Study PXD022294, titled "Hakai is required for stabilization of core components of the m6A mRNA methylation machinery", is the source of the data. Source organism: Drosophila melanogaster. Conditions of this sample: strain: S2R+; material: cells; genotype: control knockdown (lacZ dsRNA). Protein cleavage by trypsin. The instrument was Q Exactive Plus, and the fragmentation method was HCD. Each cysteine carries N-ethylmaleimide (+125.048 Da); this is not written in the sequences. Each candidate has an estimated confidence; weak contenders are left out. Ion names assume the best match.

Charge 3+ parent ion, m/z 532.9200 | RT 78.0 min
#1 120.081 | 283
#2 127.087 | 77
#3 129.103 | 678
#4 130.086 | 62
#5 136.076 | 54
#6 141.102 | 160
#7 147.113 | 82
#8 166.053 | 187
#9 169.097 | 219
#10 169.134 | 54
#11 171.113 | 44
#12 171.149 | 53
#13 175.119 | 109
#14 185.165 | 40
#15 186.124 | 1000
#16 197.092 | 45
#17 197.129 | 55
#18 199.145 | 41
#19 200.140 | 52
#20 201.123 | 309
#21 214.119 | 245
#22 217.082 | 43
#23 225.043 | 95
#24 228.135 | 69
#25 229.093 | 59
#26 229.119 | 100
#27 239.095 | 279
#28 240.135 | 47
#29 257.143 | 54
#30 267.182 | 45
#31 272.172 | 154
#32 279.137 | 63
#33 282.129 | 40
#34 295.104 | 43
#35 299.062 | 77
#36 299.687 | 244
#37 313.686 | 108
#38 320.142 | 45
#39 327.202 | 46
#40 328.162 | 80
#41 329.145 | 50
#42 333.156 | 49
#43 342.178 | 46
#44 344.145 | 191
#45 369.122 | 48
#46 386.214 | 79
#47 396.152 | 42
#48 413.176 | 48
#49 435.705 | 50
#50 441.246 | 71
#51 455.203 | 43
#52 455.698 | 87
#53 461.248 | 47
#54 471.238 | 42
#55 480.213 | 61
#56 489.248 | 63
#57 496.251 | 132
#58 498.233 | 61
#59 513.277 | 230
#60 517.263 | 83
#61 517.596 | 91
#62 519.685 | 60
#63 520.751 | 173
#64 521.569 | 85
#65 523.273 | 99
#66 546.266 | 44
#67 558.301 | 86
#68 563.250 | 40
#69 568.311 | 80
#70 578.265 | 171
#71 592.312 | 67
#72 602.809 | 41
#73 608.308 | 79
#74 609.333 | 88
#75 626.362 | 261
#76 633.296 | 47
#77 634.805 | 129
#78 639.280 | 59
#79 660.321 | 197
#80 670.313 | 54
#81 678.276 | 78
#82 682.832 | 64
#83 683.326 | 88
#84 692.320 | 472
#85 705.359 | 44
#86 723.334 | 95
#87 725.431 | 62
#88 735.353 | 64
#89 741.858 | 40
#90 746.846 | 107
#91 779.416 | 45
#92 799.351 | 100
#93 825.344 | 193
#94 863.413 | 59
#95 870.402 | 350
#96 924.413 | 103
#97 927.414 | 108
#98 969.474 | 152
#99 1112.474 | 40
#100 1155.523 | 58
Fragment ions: 175.119 is y1 +R | 272.172 is y2 +P | 386.214 is y3 +N | 523.273 is y4 +H | 670.313 is y5 +M(ox) | 799.351 is y6 +E | 927.414 is y7 +Q | 520.751 is y8++ +I | 1155.523 is y9 +D | 578.265 is y9++ | 634.805 is y10++ +I | 692.320 is y11++ +D | 741.858 is y12++ +V | 214.119 is b2 +NV | 329.145 is b3 +D | 735.353 is y6-CH4SO | 863.413 is y7-CH4SO | 455.203 is y7-H2O++ | 455.698 is y7-NH3++ | 546.266 is y9-CH4SO++ | 602.809 is y10-CH4SO++ | 660.321 is y11-CH4SO++ | 197.092 is b2-NH3 | 186.124 is a2 | 344.145 is int. DID
Likeliest peptide: NVDIDIQEM(ox)HNPR
Certainty: firm
Modified residues: oxidation on M9
Theoretical neutral mass: 1595.7362 Da
Precursor error: +1.2 ppm
Bonds covered: 12 of 12
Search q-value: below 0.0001